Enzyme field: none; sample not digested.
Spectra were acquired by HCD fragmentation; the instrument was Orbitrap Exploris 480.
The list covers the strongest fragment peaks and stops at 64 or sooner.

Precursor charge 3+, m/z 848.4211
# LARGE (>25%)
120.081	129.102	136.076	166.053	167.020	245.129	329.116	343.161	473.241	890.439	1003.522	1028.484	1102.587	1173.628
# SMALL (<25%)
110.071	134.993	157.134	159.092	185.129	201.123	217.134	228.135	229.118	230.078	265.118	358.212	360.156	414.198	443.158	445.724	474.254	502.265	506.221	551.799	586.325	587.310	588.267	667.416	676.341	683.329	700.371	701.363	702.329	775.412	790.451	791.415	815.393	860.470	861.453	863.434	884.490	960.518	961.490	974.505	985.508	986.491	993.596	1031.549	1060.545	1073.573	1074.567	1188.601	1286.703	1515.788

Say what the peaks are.
y1 +M[Oxidation]: 166.05
y2 +Y: 329.12
y3 +N: 443.16
y8: 1028.48
b7: 676.34
b8 +V: 775.41
b9 +D: 890.44
b9++: 445.72
b10 +I: 1003.52
b10++: 502.27
b11 +V: 1102.59
b11++: 551.80
b12 +A: 1173.63
b12++: 587.31
b13 +I: 1286.70
b15 +ND: 1515.79
y2-CH4SO: 265.12
b10-H2O: 985.51
b10-NH3: 986.49
int. AI-CO: 157.13
int. AI: 185.13
int. DI-CO: 201.12
int. PF-CO: 217.13
int. IN: 228.14
int. DI: 229.12
int. ND: 230.08
int. PF: 245.13
int. IND: 343.16
int. PFI: 358.21
int. DPF: 360.16
int. AIND: 414.20
int. DPFI: 473.24
int. PFIDL: 586.33
int. PFIDLN: 700.37
immonium F: 120.08
immonium Y: 136.08

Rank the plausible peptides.
AAFNSGKVDIVAINDPFIDLNYM[Oxidation] - confident, 99%

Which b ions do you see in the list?
b7, b8, b9, b10, b11, b12, b13 and b15.

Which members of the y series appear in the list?
y1, y2, y3 and y8.